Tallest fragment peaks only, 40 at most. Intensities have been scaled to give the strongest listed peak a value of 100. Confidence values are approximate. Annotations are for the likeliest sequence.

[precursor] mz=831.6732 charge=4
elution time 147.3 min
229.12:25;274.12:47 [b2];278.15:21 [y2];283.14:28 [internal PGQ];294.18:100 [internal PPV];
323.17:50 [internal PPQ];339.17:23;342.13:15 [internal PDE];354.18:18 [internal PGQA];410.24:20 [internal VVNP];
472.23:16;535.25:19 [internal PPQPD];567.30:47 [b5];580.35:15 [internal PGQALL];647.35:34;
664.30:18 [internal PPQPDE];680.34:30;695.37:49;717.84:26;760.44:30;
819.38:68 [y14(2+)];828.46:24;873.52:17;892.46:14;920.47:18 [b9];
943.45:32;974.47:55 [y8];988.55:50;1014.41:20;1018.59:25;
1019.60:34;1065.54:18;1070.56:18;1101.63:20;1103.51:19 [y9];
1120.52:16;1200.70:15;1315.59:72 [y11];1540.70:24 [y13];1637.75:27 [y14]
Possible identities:
  LC[+57.0215]PPVPGQALLDLVVNPPQPDEPSYTTFMK [90%]
Modifications: carbamidomethylation on C2
Monoisotopic mass: 3322.6618 Da
Mass error: +0.6 ppm
Cleavages seen: 9 of 29
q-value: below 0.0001
Order not fixed by the main ion series: L1-C2, P3-V5, P6-A9, L10-N16, P18-Q19, P20-D21, P23-F28, M29-K30

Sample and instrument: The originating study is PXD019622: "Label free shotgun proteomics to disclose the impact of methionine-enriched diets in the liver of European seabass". Organism of origin: Dicentrarchus labrax. Experimental condition: material: liver; time: 85 days of feeding. Proteins were subjected to digestion with trypsin. Acquired on Q Exactive.